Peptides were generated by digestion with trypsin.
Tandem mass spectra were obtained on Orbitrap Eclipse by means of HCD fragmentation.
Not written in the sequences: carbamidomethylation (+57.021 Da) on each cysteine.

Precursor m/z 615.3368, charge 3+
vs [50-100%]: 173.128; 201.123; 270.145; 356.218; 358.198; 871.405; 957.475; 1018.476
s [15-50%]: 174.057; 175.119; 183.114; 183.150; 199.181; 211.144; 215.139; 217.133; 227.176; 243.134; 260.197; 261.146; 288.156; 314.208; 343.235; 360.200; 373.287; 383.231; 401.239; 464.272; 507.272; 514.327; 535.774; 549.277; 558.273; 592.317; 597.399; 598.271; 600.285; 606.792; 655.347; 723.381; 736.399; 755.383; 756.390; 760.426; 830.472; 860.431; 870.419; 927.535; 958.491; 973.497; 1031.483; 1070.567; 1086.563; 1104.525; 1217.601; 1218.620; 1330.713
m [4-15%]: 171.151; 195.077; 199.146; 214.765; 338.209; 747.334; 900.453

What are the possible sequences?
LSSLIILM(+15.99)PHHVEPLE
Match confidence: 0.99

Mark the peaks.
a2: 173.128
b2-H2O: 183.114
b2: 201.123
y2-H2O: 243.134
y2: 261.146
b3-H2O: 270.145
b3: 288.156
int(SLI): 314.208
y3: 358.198
b4-H2O: 383.231
b4: 401.239
b5: 514.327
y6: 723.381
y7: 860.431
y8: 957.475
y9: 1104.525
y10: 1217.601

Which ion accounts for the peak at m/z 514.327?
m/z 514.327 is due to b5, that is, the first 5 residues (LSSLI), charge 1+.

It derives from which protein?
Serpin H1 (Serpinh1, Q9Z1W7), residues 263 to 278 (not unique: other genes encoding it, 2).

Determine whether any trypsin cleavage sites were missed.
No, none.

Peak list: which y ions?
y2, y3, y6, y7, y8, y9 and y10.